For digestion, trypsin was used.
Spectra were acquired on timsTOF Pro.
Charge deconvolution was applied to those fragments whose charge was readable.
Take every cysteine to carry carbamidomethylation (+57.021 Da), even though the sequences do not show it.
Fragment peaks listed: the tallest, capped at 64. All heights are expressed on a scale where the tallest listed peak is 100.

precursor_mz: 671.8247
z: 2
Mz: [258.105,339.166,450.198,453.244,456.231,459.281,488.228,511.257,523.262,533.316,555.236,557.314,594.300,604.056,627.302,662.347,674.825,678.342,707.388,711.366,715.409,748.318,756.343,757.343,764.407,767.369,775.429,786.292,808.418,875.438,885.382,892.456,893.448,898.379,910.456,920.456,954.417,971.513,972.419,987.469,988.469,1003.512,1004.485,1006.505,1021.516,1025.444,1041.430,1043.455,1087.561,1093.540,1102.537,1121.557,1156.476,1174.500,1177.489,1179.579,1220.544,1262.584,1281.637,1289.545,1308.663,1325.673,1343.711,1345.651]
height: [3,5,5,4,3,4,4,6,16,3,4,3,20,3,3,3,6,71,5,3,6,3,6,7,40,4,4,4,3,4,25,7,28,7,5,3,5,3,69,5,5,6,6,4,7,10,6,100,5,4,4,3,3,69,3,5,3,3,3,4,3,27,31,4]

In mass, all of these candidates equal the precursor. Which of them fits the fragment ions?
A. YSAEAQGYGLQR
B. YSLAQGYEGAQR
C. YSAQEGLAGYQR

Answer: C

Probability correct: 99%
Fragment matches: 450.20 -> b4 | 511.26 -> y9^2 | 523.26 -> y4 | 594.30 -> y5 | 707.39 -> y6 | 764.41 -> y7 | 875.44 -> y8-H2O | 893.45 -> y8 | 1004.49 -> y9-NH3 | 1021.52 -> y9 | 1179.58 -> y11